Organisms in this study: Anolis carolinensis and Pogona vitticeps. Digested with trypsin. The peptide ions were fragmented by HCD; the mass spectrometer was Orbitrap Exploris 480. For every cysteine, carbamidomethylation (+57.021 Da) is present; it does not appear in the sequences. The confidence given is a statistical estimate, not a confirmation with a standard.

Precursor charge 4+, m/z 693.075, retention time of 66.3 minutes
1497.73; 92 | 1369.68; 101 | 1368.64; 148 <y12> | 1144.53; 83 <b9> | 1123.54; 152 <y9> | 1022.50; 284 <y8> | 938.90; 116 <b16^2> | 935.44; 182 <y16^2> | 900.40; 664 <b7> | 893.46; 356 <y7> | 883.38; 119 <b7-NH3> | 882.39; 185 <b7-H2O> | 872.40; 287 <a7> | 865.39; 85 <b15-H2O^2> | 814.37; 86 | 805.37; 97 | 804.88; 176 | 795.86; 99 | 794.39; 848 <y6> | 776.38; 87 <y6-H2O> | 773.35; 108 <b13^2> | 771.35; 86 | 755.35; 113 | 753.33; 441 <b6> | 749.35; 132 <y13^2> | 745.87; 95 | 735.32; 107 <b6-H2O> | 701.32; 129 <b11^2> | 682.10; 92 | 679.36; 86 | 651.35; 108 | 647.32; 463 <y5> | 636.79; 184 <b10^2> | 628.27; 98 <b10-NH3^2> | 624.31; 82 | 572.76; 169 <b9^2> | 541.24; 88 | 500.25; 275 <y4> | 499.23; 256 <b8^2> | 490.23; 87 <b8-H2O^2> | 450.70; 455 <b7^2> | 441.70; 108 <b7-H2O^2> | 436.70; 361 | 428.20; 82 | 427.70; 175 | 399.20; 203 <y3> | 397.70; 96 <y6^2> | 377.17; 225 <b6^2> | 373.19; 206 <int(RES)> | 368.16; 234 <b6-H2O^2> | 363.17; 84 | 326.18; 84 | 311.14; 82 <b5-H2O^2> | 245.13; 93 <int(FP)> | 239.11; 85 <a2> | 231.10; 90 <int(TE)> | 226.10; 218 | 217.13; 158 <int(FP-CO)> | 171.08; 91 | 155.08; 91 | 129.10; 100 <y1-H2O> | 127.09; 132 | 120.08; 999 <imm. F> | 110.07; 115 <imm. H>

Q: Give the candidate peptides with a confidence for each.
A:
* EHRESNFPFQEGSTTEVFFTHDK, probability 99%

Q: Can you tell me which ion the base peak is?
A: m/z 120.08 represents imm. F, namely the immonium ion of phenylalanine.